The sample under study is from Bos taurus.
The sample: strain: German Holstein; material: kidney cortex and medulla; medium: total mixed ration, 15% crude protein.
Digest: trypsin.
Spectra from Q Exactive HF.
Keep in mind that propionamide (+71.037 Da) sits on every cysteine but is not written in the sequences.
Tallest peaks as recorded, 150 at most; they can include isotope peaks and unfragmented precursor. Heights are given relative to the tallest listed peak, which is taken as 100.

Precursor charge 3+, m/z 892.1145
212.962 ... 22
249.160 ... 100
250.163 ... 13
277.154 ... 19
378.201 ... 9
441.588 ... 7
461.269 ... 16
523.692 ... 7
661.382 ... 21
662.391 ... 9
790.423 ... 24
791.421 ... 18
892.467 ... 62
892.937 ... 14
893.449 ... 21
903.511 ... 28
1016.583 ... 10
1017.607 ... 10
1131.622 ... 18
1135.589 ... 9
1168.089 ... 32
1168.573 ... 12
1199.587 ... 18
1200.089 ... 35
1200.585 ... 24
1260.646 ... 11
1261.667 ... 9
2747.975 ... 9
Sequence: YITGTDM(ox)LDM(ox)KLEDILESINSIK, probability 90%
Modified residues: oxidation on M7 and oxidation on M10
Calculated mass: 2673.3129 Da
Intensity explained: 64%
Cleavages seen: 9 of 22
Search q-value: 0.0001
Protein: Transmembrane emp24 domain-containing protein 5 (TMED5, Q2KJ84)
Precursor neutral mass: 2673.322 Da
Peak identities: y4 = 461.269, y6 = 661.382, y7 = 790.423, y8 = 903.511, y9 = 1016.583, y10 = 1131.622, y11 = 1260.646, y21++ = 1199.587, b2 = 277.154, b3 = 378.201, a2 = 249.160, a2 M+1 = 250.163, y6 M+1 = 662.391, y7 M+1 = 791.421, y21++ M+1 = 1200.089, y21++ M+2 = 1200.585